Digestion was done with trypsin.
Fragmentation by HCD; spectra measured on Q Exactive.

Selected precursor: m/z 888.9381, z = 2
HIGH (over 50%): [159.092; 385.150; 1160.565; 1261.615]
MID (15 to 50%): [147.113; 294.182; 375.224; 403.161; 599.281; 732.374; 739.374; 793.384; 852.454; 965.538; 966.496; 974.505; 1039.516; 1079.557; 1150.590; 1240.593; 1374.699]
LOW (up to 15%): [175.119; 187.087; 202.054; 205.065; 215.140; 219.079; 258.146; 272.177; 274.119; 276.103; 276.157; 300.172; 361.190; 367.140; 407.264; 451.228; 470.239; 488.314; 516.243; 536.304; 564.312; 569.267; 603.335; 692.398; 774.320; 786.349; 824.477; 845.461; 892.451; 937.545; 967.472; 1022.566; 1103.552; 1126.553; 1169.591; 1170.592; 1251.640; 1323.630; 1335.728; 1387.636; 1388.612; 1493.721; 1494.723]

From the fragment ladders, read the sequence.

A precursor at m/z 888.9381 with charge 2+ means a neutral mass of 1775.862 Da.

Series: y; read from: C-terminus; start: water plus a proton (19.018):
y1 147.113: +128.095 = K
y2 276.157: +129.044 = E
y3 375.224: +99.067 = V
y4 488.314: +113.090 = L/I
y5 603.335: +115.021 = D
y6 732.374: +129.039 = E
y7 845.461: +113.087 = L/I
y8 974.505: +129.044 = E
y9 1103.552: +129.047 = E
y10 1160.565: +57.013 = G
y11 1261.615: +101.050 = T
y12 1374.699: +113.084 = L/I
Delta (MH+ - last y): 402.17 = unidentified residues

Start at 1.007 (a proton) and follow the b series from the N-terminus:
b? 403.161: +402.154 = unidentified residues
b? 516.243: +113.082 = L/I

Partial sequence: [gap 402.154]LTGEELEDLVEK. L stands for leucine or isoleucine, which have the same mass.

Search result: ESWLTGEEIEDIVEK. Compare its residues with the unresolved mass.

402.154 = ESW (calculated 402.154)
Whole peptide: calculated 1775.847 Da, measured 1775.862.

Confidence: fairly confident, 90%
Peak labels: 147.113 y1 | 276.157 y2 | 375.224 y3 | 488.314 y4 | 603.335 y5 | 732.374 y6 | 845.461 y7 | 974.505 y8 | 1103.552 y9 | 1160.565 y10 | 1261.615 y11 | 1374.699 y12 | 403.161 b3 | 516.243 b4 | 258.146 y2-H2O | 385.150 b3-H2O | 599.281 b5-H2O | 215.140 internal LT | 272.177 internal WL-CO | 274.119 internal SW | 300.172 internal WL | 159.092 imm. W